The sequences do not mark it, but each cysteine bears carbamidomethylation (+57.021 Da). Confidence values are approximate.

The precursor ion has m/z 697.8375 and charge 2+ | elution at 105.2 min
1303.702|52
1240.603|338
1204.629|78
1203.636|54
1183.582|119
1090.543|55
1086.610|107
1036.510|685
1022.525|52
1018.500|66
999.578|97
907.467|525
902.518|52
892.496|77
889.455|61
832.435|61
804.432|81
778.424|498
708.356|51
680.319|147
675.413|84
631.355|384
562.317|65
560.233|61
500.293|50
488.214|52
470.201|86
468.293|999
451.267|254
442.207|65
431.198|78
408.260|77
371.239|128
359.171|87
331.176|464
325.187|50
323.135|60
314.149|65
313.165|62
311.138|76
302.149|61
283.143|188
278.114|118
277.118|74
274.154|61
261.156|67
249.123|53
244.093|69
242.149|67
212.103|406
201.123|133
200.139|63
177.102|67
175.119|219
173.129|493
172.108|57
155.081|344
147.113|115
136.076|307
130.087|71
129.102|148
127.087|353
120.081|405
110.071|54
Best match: GPGFEEFYPPVR (confidence 99%)
Modified residues: none | Share of listed intensity explained: 69% | Bond coverage: 9 of 11 | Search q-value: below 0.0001 | From protein: RRM domain-containing protein (DPMN_042834, A0A9D4HZ43) | Order not shown by the fragments: G1-P2, P10-V11
Assigned peaks: immonium F (120.081) | a2 (127.087) | immonium Y (136.076) | b2 (155.081) | y1 (175.119) | b3 (212.103) | internal FE-CO (249.123) | internal FE (277.118) | internal FY-CO (283.143) | internal PGF (302.149) | internal FY (311.138) | a4 (331.176) | b4 (359.171) | y3 (371.239) | y4-NH3 (451.267) | y4 (468.293) | b5-H2O (470.201) | b5 (488.214) | internal PGFEE (560.233) | y5 (631.355) | y6 (778.424) | y7-H2O (889.455) | y7 (907.467) | y8-H2O (1018.500) | y8 (1036.510) | y9 (1183.582) | y10 (1240.603)

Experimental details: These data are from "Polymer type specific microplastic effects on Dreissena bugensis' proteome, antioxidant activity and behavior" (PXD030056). The sample derives from Dreissena rostriformis bugensis. Proteins were proteolysed with trypsin. The mass spectrometer used for acquisition was Q Exactive HF-X.